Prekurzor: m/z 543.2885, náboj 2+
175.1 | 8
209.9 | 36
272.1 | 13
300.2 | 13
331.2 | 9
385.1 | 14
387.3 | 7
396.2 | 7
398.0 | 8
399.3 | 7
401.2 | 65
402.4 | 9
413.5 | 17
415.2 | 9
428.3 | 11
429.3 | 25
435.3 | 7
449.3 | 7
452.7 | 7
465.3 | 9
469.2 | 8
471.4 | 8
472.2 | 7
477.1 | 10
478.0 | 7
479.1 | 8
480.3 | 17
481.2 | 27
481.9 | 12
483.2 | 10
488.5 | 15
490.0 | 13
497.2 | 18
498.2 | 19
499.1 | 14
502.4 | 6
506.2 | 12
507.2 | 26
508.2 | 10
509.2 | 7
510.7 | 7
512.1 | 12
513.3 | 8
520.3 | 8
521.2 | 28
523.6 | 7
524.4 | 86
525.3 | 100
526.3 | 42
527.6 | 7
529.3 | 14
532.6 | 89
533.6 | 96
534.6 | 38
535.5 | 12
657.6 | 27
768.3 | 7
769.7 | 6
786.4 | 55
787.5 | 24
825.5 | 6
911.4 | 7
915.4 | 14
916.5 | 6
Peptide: (cam)-LEEQKPER
ID confidence: 80%
Lower-ranked matches: other [20%]
Labelled peaks: 175.1 [y1], 529.3 [y4], 786.4 [y6], 915.4 [y7], 300.2 [b2], 429.3 [b3], 911.4 [b7], 449.3 [y7-H2O^2], 401.2 [y3 or a3], 787.5 [y6 iso1], 916.5 [y7 iso1]

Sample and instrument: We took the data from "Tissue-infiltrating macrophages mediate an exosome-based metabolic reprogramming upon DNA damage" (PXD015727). Organism(s): Mus musculus. Conditions of this sample: run type: fraction series; material: bone marrow-derived macrophage conditioned medium; medium: serum-free medium; time: 24 hours culture; extract: SDS-PAGE gel slices, in-gel trypsin digest. The protein sample was treated with trypsin for digestion. Instrument: LTQ Orbitrap. Fragment masses are of low resolution, good to about 0.5 m/z.